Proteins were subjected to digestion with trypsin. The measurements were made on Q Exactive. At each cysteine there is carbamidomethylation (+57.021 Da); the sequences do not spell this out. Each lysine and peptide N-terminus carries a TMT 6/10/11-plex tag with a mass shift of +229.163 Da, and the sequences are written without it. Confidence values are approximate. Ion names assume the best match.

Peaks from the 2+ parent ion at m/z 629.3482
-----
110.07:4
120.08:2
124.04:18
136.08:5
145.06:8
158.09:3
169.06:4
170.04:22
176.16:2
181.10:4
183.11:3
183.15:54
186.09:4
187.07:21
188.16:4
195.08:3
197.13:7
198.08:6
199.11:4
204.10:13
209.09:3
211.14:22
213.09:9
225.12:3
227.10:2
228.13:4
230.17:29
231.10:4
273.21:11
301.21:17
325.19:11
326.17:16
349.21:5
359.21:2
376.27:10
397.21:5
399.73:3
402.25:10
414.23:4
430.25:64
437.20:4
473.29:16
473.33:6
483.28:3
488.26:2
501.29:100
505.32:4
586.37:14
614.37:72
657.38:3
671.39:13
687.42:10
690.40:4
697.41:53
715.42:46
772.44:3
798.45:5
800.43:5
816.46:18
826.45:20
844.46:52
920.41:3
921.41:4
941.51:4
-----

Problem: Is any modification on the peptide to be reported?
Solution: No modifications to list.

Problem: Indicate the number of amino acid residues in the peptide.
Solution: Peptide length = 10 residues.

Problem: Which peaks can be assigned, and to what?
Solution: 204.10 is y2, 414.23 is y4, 301.21 is b1, 430.25 is b2, 501.29 is b3, 614.37 is b4, 715.42 is b5, 844.46 is b6, 941.51 is b7, 186.09 is y2-H2O, 187.07 is y2-NH3, 397.21 is y4-NH3, 483.28 is b3-H2O, 697.41 is b5-H2O, 826.45 is b6-H2O, 273.21 is a1, 402.25 is a2, 473.29 is a3, 586.37 is a4, 687.42 is a5, 816.46 is a6, 183.15 is int. PL-CO, 199.11 is int. EP-CO, 209.09 is int. EP-H2O, 211.14 is int. PL, 213.09 is int. TE-H2O, 227.10 is int. EP, 228.13 is int. LN, 231.10 is int. TE, 325.19 is int. PLN, 230.17 is intact tag

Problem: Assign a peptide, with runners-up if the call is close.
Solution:
1) AEALTEPLNA: very high

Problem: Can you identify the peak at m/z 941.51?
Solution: mz=941.51; ion=b7; description=the first 7 residues (AEALTEP), charge 1+

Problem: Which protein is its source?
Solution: CKLF-like MARVEL transmembrane domain-containing protein 6 (CMTM6, Q9NX76), residues 174 to 183.

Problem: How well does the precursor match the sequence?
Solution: Expected m/z 629.3480; deviation +0.3 ppm.

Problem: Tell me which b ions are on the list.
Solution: b1, b2, b3, b4, b5, b6 and b7.